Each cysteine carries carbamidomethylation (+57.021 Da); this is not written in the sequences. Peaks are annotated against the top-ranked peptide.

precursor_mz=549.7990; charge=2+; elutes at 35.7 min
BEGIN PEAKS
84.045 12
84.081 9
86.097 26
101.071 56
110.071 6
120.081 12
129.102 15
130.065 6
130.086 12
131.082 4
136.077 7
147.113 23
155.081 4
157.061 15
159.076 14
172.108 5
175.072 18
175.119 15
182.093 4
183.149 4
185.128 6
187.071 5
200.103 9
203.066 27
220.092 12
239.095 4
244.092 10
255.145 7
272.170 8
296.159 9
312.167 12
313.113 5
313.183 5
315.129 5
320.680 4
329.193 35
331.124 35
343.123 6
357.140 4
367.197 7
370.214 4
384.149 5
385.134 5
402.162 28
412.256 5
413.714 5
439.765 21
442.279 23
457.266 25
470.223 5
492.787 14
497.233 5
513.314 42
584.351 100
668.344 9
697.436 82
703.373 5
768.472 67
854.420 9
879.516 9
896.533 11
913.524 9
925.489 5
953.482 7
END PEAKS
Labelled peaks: y1 +R = 175.119, y2 +P = 272.170, y3 +G = 329.193, y4 +L = 442.279, y5 +A = 513.314, y6 +A = 584.351, y7 +L = 697.436, y8 +A = 768.472, y9 +Q = 896.533, b2 +SD = 203.066, b3 +Q = 331.124, b4 +A = 402.162, y2-NH3 = 255.145, y3-NH3 = 312.167, b3-H2O = 313.113, b4-H2O = 384.149, b4-NH3 = 385.134, b5-H2O = 497.233, a2 = 175.072, int. GP = 155.081, int. QA-CO = 172.108, int. AL = 185.128, int. QA = 200.103, int. DQ = 244.092, int. DQA = 315.129, imm Q-NH3 = 84.045, imm L/I = 86.097, imm Q = 101.071
Sequence: SDQALAALGPR 99%
Molecular formula: C46H79N15O16; Explained intensity: 67%; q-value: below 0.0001; From protein: Luciferase-like domain-containing protein (FRAAL6623, Q0RBE0); Measured neutral mass: 1097.583 Da

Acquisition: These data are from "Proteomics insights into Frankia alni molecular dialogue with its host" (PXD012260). Organism: Frankia alni ACN14a. Proteomic profiling of the nitrogen-fixing actinobacterium Frankia alni ACN14a to define proteins involved in its molecular dialogue with its actinorhizal plant host. Experimental condition: strain: ACN14a. The protease used was trypsin. For these measurements the instrument was Q Exactive.